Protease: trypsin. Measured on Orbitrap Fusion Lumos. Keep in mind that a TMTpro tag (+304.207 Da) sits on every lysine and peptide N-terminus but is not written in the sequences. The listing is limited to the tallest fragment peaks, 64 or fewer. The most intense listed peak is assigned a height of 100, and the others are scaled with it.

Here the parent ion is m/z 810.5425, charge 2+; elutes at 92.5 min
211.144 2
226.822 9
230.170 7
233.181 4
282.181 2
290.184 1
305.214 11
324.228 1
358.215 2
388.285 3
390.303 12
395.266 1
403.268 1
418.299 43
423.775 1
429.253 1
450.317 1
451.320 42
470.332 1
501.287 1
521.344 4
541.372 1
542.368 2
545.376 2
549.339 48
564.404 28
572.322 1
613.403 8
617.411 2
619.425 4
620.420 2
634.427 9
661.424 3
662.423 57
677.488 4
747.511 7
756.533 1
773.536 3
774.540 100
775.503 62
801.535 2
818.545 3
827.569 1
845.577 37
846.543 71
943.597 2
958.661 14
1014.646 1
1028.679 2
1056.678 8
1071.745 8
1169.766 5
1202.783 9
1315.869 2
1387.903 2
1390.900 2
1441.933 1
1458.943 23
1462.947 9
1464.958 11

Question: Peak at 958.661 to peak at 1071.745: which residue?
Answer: Peak-to-peak difference 113.084; matches leucine or isoleucine (L/I), residue mass 113.084.

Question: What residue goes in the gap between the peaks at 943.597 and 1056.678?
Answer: A gap of 113.081 fits leucine or isoleucine (L/I), residue mass 113.084.

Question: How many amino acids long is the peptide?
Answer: Peptide length = 9 residues.

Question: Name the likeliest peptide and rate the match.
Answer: LMLLAPIIK 99%

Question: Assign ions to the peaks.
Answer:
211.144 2 int PI
226.822 9 n/a
230.170 7 n/a
233.181 4 n/a
282.181 2 int LAP
290.184 1 n/a
305.214 11 cleaved tag
324.228 1 int PII
358.215 2 int MLL
388.285 3 n/a
390.303 12 a1
395.266 1 int LLAP
403.268 1 n/a
418.299 43 b1
423.775 1 n/a
429.253 1 int MLLA
450.317 1 n/a
451.320 42 y1
470.332 1 n/a
501.287 1 n/a
521.344 4 a2
541.372 1 n/a
542.368 2 n/a
545.376 2 n/a
549.339 48 b2
564.404 28 y2
572.322 1 n/a
613.403 8 n/a
617.411 2 n/a
619.425 4 n/a
620.420 2 n/a
634.427 9 a3
661.424 3 n/a
662.423 57 b3
677.488 4 y3
747.511 7 a4
756.533 1 y4-H2O
773.536 3 n/a
774.540 100 y4
775.503 62 b4
801.535 2 prec-H2O++
818.545 3 a5
827.569 1 n/a
845.577 37 y5
846.543 71 b5
943.597 2 b6
958.661 14 y6
1014.646 1 n/a
1028.679 2 a7
1056.678 8 b7
1071.745 8 y7
1169.766 5 b8
1202.783 9 y8
1315.869 2 n/a
1387.903 2 n/a
1390.900 2 n/a
1441.933 1 n/a
1458.943 23 n/a
1462.947 9 n/a
1464.958 11 n/a